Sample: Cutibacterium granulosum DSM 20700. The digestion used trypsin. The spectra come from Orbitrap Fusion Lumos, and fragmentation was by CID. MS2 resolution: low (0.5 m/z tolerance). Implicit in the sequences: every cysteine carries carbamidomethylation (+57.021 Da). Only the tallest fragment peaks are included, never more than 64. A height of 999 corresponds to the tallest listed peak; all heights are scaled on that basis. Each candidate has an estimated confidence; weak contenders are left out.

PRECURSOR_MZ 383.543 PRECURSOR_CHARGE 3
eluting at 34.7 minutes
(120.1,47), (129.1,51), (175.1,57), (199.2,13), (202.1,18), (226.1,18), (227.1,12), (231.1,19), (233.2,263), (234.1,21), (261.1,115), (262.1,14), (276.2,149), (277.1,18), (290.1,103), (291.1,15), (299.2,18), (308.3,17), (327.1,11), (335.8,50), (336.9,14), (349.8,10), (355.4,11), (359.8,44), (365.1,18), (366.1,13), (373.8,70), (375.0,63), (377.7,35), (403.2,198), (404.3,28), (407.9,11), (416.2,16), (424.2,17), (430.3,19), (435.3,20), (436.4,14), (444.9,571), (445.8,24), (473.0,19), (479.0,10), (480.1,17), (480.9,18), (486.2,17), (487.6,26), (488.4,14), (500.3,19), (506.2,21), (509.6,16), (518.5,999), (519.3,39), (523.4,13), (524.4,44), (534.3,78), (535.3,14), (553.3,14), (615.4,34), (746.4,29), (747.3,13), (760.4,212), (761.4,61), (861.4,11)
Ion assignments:
- y1+ +R, 175.1
- y2+ +D, 290.1
- y3+ +L, 403.2
- y4+ +M, 534.3
- y6+ +PE, 760.4
- y7++ +K, 444.9
- y8++ +F, 518.5
- b2+ +LF, 261.1
- b5+ +KPE, 615.4
- b6+ +M, 746.4
- b6++, 373.8
- a2+, 233.2
- parent-H2O+++, 377.7
- F immonium, 120.1
- y3+ isotope, 404.3
- y4+ isotope, 535.3
- b6+ isotope, 747.3
- y6+ isotope, 761.4
Top hit: LFKPEMLDR
Match confidence: near certain, 99%
Molecular formula: C52H85N13O14S | Theoretical neutral mass: 1147.6060 Da | Matched intensity: 74% | Bonds covered: 7 of 8 | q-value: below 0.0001 | From protein: Protein translocase subunit SecA (secA, U1GM93) | Species: Cutibacterium granulosum | Precursor neutral mass: 1147.607 Da | Residues whose order the peaks leave open: P4-E5